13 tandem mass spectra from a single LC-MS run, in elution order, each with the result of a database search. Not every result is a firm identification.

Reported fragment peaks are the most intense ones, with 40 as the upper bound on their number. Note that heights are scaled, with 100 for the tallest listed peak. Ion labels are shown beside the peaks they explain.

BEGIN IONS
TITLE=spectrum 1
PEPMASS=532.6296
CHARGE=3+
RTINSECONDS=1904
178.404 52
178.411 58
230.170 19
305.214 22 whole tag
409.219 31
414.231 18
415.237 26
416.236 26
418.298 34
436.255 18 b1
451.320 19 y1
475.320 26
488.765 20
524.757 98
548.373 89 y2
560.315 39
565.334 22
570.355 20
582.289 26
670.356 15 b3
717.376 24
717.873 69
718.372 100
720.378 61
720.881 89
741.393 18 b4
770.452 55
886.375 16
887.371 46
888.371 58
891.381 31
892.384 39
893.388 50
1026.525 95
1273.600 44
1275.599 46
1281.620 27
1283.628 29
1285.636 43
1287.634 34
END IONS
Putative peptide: (+304.21)-MYAALGDPK(+304.21) with a sodium ion in place of a proton (+21.982 Da); the site is not settled (confidence 40%); something else (confidence 60%)

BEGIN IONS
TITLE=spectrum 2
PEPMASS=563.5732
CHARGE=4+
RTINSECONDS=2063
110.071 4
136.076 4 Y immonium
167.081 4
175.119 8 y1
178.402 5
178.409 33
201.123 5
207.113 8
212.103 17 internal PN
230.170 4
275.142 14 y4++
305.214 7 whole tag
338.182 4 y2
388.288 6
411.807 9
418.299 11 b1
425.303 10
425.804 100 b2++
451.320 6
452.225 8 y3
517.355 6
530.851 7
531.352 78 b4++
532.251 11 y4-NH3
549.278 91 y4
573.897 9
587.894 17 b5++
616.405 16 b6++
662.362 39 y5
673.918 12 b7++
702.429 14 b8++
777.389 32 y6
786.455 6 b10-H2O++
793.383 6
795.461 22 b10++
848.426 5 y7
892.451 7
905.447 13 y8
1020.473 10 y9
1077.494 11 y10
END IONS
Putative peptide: (+304.21)-LK(+304.21)PNLGN(+0.98)GADLPNYR (confidence 99%)
Precursor mass error: +0.9 ppm
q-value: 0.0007

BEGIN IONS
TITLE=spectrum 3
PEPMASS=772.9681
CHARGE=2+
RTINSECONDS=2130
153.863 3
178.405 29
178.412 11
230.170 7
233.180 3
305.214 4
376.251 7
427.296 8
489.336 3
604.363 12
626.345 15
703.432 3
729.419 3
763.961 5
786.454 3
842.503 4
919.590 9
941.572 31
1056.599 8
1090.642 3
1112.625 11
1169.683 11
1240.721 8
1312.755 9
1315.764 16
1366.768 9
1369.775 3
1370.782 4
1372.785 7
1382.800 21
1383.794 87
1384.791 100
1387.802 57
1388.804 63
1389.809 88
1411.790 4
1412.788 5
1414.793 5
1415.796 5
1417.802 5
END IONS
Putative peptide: none found

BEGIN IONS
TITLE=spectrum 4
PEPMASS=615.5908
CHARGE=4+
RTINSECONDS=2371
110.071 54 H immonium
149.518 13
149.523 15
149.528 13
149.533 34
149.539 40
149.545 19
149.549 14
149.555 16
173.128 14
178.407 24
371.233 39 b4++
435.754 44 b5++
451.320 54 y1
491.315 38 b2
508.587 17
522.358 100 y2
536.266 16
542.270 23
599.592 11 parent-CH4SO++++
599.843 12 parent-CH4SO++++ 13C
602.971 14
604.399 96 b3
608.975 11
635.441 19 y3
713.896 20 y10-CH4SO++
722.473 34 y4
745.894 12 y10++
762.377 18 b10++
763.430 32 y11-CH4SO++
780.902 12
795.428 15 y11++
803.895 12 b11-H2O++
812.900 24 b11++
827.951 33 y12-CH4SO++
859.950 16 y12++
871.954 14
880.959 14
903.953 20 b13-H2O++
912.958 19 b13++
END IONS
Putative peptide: (+304.21)-SVLHEVM(+15.99)EQQTLSIAK(+304.21) plus a sodium ion in place of a proton (+21.982 Da), site not determined (confidence 90%)

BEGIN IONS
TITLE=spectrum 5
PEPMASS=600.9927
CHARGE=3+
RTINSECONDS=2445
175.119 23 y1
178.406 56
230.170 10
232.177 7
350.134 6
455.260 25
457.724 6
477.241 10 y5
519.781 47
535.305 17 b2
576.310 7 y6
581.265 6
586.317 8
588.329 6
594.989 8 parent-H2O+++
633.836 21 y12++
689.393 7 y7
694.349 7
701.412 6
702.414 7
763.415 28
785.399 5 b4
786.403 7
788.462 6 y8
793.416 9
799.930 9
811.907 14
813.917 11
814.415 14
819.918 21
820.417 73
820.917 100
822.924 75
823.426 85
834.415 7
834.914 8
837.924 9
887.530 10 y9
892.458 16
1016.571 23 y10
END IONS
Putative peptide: (+304.21)-TEIDEVVLVGGSTR, carrying a sodium ion in place of a proton (+21.982 Da) at an undetermined site (confidence 90%)

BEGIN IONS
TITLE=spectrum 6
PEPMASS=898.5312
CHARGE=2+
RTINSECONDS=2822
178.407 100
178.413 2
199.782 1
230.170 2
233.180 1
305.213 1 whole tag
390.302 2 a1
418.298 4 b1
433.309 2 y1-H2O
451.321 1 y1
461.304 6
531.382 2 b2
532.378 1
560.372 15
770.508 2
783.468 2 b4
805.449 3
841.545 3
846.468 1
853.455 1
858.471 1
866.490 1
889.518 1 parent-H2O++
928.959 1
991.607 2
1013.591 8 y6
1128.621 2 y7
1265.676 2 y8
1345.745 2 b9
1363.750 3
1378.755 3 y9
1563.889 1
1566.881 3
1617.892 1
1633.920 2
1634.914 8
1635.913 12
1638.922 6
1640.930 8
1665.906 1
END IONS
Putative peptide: (+304.21)-LLHDLQIGEK(+304.21) with a sodium ion in place of a proton (+21.982 Da); the site is not settled (confidence 40%); something else (confidence 60%)

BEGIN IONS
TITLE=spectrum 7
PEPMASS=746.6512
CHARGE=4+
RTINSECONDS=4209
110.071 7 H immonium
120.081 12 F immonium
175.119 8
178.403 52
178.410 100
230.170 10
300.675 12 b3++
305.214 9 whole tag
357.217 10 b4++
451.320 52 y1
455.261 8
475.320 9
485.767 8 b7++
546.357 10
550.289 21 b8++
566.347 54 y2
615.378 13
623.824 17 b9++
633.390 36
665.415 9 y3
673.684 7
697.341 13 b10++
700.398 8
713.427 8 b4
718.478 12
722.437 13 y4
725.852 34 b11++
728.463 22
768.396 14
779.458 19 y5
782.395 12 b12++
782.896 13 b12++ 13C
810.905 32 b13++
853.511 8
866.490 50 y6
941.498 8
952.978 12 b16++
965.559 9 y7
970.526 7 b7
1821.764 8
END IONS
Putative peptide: (+304.21)-GHTLAGEEFM(+15.99)GLGLGNLVSGGVDK(+304.21) isolated at M+1 (confidence 98%)
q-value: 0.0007

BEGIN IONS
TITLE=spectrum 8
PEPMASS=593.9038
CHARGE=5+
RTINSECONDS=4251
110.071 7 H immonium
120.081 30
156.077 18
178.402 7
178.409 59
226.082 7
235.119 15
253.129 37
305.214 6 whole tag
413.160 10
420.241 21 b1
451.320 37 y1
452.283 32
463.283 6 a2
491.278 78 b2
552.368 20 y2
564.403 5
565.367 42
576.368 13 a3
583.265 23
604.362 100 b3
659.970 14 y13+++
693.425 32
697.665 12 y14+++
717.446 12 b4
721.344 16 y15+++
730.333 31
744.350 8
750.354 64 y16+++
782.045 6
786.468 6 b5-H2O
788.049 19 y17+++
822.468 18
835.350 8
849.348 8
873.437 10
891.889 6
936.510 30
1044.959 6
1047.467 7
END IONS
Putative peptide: (+304.21)-DALLSALSIQNYHLEC(+57.02)NETK(+304.21) and a calcium ion in place of two protons (+37.947 Da), position not fixed by the fragments (confidence 40%); something else (confidence 60%)

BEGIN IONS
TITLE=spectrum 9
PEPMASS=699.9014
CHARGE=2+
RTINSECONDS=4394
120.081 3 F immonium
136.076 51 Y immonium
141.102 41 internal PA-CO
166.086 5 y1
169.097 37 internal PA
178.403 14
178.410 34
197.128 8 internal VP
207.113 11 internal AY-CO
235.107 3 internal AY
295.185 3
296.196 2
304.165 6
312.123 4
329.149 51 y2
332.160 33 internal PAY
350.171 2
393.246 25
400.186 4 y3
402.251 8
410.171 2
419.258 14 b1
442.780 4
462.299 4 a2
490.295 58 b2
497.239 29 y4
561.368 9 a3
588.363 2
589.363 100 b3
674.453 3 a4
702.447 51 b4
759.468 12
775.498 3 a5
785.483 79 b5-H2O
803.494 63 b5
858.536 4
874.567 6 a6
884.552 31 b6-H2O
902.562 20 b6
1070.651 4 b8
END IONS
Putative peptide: (+304.21)-NAVITVPAYF (confidence 99%)
Precursor mass error: +0.2 ppm
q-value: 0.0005

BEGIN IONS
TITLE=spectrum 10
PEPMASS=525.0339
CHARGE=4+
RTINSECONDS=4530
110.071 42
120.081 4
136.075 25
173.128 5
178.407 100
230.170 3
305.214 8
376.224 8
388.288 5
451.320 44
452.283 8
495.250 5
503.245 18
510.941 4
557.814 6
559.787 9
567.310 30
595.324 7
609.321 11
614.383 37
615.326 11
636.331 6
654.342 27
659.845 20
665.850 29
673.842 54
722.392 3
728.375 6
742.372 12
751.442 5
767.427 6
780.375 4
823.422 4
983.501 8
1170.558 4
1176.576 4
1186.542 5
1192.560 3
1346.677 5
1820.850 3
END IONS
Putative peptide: not identified

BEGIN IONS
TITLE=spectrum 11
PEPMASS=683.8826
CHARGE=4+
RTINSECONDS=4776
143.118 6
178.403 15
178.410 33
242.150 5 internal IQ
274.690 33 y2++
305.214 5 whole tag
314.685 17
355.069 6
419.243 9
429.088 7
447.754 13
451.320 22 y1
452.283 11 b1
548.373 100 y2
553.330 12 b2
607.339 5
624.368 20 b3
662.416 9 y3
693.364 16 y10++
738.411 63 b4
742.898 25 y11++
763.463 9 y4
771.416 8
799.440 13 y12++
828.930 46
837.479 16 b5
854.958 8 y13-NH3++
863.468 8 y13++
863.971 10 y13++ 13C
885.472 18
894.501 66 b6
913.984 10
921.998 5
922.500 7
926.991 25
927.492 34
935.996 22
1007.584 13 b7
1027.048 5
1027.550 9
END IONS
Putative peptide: (+304.21)-FTANVGIQIVGDDLTVTNPK(+304.21) with a sodium ion in place of a proton (+21.982 Da) (unlocalised) (confidence 90%)

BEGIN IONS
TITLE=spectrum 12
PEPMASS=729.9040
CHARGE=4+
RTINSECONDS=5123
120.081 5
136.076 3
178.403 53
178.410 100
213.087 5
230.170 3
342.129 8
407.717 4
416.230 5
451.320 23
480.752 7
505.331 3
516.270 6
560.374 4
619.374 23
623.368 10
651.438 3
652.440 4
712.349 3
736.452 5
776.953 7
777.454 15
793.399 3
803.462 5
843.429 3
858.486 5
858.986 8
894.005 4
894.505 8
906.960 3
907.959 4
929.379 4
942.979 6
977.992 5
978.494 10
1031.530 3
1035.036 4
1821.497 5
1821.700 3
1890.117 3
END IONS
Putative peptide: no reliable match

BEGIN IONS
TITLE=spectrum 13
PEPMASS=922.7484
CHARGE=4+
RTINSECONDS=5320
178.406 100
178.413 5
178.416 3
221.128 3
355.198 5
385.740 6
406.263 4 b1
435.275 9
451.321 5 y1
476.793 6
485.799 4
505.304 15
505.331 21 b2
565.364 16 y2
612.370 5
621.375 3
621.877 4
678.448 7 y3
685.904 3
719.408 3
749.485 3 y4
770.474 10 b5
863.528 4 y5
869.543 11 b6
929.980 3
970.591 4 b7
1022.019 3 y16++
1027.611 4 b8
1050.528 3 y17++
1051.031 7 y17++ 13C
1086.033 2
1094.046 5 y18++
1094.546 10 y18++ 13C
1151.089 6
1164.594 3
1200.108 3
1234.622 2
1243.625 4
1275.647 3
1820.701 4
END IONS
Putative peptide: (+304.21)-TVPPAVTGITFLSGGQSEEEASINLNAINK(+304.21) plus a sodium ion in place of a proton (+21.982 Da), site not determined (confidence 40%); something else (confidence 60%)

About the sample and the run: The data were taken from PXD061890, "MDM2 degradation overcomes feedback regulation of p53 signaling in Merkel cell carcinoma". The sample was prepared from Homo sapiens. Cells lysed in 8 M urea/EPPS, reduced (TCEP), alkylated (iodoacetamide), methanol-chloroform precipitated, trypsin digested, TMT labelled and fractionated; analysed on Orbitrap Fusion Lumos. Cleavage enzyme: trypsin. Spectra were acquired by HCD fragmentation; the instrument was Orbitrap Fusion Lumos.